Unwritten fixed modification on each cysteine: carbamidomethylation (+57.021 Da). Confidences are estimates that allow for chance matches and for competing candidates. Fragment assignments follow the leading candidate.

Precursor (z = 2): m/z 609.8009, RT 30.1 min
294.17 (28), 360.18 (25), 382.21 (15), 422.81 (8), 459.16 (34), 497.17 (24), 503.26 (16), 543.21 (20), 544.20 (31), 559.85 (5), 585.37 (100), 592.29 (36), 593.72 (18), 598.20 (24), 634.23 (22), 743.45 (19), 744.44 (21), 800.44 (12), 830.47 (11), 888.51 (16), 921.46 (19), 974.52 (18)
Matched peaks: 585.37 = y5, 634.23 = b7, 743.45 = y7, 974.52 = y10, 830.47 = y8
ID: EDSGSGTPLLSR [90%]
PTMs: none; Chemical formula: C49H83N15O21; Error: -1.3 ppm; Matched intensity: 33%; From protein: GspD-like type II secretion system secretin protein (Fjoh_0618, A5FMB4); Position in protein: 593-604; Protein's organism: Flavobacterium johnsoniae; Observed mass: 1217.587 Da; Stretches of unproven order: E1-D2, S3-G4, G6-T7, P8-R12

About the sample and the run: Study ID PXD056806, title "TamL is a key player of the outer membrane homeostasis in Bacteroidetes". The sample comes from Flavobacterium johnsoniae. Conditions of this sample: medium: CYE medium. Digestion: trypsin. The instrument used was timsTOF Pro.